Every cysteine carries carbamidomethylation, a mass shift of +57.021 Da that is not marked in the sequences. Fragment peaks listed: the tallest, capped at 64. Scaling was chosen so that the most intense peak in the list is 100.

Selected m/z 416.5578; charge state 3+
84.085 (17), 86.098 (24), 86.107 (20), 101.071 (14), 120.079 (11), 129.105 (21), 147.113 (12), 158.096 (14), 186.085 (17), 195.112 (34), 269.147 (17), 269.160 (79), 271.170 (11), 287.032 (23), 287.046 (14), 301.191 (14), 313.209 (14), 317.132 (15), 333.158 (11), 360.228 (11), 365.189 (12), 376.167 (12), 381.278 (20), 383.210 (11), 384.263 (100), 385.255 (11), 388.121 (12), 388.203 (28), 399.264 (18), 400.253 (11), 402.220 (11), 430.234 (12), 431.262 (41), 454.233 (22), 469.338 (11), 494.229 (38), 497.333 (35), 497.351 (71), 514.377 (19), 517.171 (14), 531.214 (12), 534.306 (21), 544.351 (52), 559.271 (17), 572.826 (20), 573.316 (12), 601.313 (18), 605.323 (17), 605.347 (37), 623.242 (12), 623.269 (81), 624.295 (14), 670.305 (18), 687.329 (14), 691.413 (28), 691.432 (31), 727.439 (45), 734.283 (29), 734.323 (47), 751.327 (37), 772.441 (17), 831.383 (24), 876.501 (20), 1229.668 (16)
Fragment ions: [(147.113, "y1"), (365.189, "y3"), (494.229, "y4"), (623.269, "y5"), (751.327, "y6"), (376.167, "y6^2+"), (271.170, "b3"), (384.263, "b4"), (497.351, "b5"), (313.209, "b6^2+"), (129.105, "y1-H2O"), (301.191, "y3-CH4SO"), (430.234, "y4-CH4SO"), (559.271, "y5-CH4SO"), (687.329, "y6-CH4SO"), (734.283, "y6-NH3"), (86.098, "immonium L/I"), (101.071, "immonium Q")]
Interpretation: KAALIQEEM[Oxidation]AK, probability 99%
Molecular formula: C53H94N14O18S; Theoretical neutral mass: 1246.6591 Da; Precursor mass error: -6.0 ppm; Share of listed intensity explained: 35%; Observed mass: 1246.652 Da; Residues whose order the peaks leave open: K1-A3, M9-A10

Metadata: Conditions of this sample: organism: Helicobacter pylori. The proteins underwent trypsin digestion.